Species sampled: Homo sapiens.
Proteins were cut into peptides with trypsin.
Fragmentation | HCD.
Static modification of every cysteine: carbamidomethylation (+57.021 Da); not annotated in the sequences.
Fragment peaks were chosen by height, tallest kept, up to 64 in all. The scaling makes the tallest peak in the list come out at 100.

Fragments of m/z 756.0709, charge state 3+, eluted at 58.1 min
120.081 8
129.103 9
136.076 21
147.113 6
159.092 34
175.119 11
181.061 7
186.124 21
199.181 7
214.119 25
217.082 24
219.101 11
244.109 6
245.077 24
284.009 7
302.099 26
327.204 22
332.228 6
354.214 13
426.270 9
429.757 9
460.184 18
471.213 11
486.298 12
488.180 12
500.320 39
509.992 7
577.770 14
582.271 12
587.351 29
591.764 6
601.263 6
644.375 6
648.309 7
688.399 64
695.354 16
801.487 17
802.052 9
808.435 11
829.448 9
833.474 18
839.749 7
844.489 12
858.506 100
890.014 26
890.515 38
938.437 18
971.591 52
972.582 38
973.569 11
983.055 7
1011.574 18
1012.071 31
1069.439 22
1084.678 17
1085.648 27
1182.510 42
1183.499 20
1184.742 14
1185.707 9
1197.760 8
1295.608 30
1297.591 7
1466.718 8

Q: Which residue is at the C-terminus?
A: That is lysine (K).

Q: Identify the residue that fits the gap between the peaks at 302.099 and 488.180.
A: The spacing comes out at 186.081. That corresponds to tryptophan (W), residue mass 186.079.

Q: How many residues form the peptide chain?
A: Number of residues: 21.

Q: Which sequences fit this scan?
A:
1. DEGWLAEHMLILGITSPAGKK (very high, 99%)

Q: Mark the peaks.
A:
147.113	y1
332.228	y3
500.320	y5
587.351	y6
688.399	y7
801.487	y8
858.506	y9
429.757	y9^2
971.591	y10
486.298	y10^2
1084.678	y11
1197.760	y12
833.474	y16^2
890.014	y17^2
983.055	y18^2
1011.574	y19^2
245.077	b2
302.099	b3
488.180	b4
601.263	b5
1069.439	b9
591.764	b10^2
1295.608	b11
648.309	b11^2
129.103	y1-H2O
217.082	a2
460.184	a4
186.124	internal GK
244.109	internal GW
354.214	internal PAGK
159.092	W immonium
890.515	y17^2 isotope
1012.071	y19^2 isotope

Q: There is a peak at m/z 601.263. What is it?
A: At m/z 601.263 the ion is b5, which denotes the first 5 residues (DEGWL), charge 1+.